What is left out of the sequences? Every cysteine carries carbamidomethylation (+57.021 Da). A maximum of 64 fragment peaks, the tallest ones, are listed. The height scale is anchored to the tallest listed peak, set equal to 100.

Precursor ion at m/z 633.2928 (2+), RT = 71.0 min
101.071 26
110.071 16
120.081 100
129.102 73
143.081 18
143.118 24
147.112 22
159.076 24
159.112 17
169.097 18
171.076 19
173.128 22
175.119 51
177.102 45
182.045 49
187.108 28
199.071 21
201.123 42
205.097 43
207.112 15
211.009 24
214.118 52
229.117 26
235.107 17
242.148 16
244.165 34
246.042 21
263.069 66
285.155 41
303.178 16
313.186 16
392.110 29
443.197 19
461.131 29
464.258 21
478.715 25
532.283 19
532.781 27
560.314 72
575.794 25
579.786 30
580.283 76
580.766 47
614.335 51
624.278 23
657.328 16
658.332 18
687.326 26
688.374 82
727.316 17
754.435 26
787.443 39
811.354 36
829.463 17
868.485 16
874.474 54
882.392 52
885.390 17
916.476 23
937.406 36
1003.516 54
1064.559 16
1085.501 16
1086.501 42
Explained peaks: Imm-Q 101.071, y1 175.119, b2-CH4SO 199.071, b2 263.069, VQG internal 285.155, y2 303.178, b3 392.110, b4-H2O 461.131, y5 560.314, y6 688.374, y7 787.443, y8 874.474, y9 1003.516
Best hit: DM[Oxidation]ESVQGSIQR
Estimated probability: 99%
Elemental formula: C49H84N16O21S | Monoisotopic mass: 1264.5718 Da | Precursor mass error: -0.6 ppm | Intensity explained: 28% | Backbone bonds with an ion: 7 of 10 | Neutral mass: 1264.571 Da | Cleavage: one end was not made by the enzyme | Residues whose order the peaks leave open: D1-M2, G7-I9

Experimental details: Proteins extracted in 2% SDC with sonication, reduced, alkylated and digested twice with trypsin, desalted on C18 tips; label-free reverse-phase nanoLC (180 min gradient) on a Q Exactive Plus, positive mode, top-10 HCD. Sample details: organism: Synechococcus; treatment: cyanophage infection. Proteins were proteolysed with trypsin. For these spectra the fragmentation method was HCD.